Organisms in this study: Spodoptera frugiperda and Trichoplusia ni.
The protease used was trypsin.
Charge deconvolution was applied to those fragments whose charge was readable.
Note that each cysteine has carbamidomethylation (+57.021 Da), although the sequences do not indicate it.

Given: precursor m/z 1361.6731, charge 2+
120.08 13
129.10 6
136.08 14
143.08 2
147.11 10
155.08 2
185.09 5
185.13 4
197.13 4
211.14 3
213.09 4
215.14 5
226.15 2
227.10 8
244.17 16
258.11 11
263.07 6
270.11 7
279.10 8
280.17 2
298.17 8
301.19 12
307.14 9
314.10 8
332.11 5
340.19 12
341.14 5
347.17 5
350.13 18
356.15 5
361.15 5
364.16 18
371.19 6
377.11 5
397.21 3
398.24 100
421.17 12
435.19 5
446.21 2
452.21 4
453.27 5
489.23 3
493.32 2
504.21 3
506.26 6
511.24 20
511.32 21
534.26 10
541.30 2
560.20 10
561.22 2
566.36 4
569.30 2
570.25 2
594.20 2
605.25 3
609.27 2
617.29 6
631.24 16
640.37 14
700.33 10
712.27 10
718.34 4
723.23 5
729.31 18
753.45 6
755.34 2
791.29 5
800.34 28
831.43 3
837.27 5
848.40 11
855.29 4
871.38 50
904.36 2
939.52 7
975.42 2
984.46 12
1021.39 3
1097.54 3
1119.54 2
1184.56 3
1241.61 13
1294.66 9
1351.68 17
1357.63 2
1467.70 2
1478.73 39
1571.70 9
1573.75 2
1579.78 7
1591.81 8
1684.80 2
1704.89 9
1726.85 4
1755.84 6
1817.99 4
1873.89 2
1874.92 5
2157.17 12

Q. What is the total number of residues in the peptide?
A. 24 residues long.

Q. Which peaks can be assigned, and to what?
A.
* 147.11 = y1 +K
* 244.17 = y2 +P
* 301.19 = y3 +G
* 398.24 = y4 +P
* 511.32 = y5 +L
* 640.37 = y6 +E
* 753.45 = y7 +I
* 939.52 = y8 +W
* 1294.66 = y11 +PEE
* 1351.68 = y12 +G
* 1579.78 = y14 +NN
* 1726.85 = y15 +F
* 1873.89 = y16 +F
* 279.10 = b2 +YD
* 350.13 = b3 +A
* 421.17 = b4 +A
* 534.26 = b5 +L
* 129.10 = y1-H2O
* 226.15 = y2-H2O
* 617.29 = b6-H2O
* 718.34 = b7-H2O
* 831.43 = b8-H2O
* 506.26 = a5
* 258.11 = internal DAA
* 340.19 = internal ELP
* 356.15 = internal PEE
* 371.19 = internal DAAL
* 397.21 = internal ELPG
* 453.27 = internal IELP
* 120.08 = immonium F
* 136.08 = immonium Y

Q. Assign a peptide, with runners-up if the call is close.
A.
#1 YDAALTTLFFNNGPEEWIELPGPK (prob. 0.99)

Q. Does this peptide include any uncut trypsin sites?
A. Zero missed sites.